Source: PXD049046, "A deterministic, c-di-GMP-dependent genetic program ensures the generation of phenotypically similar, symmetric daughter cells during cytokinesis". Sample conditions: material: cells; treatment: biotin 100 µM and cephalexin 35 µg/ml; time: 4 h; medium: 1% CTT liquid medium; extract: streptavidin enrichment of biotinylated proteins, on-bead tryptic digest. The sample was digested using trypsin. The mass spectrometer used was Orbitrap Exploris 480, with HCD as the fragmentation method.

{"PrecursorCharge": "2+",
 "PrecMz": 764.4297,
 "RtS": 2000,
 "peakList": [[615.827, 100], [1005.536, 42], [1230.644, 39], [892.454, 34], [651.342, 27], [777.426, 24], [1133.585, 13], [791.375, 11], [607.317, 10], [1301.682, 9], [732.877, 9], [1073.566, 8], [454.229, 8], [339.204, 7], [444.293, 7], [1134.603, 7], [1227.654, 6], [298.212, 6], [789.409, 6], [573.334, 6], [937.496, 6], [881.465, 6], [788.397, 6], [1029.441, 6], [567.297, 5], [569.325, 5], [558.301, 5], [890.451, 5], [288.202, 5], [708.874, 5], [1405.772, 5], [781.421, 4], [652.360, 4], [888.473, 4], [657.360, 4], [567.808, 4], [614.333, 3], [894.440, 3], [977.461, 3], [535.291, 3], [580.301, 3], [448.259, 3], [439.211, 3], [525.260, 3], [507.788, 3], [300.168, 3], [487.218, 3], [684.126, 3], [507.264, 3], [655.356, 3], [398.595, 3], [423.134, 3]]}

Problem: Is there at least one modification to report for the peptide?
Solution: No.

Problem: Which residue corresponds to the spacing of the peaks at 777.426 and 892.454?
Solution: Gap: 115.028 | Match: aspartate (D) | Residue mass: 115.027

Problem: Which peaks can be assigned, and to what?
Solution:
288.202: y2
444.293: y4
573.334: y5
777.426: y7
892.454: y8
1005.536: y9
1133.585: y10
567.297: y10^2
1230.644: y11
615.827: y11^2
1301.682: y12
651.342: y12^2
298.212: b3
607.317: y11-NH3^2
339.204: int(PQL)
454.229: int(PQLD)

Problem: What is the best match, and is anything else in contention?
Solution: LLAPQLDGFEGVLR - almost certain

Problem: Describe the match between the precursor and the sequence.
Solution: -0.5 ppm, based on a calculated m/z of 764.4301.

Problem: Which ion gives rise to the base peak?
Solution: Identity of m/z 615.827: y11^2 - the last 11 residues (PQLDGFEGVLR), charge 2+.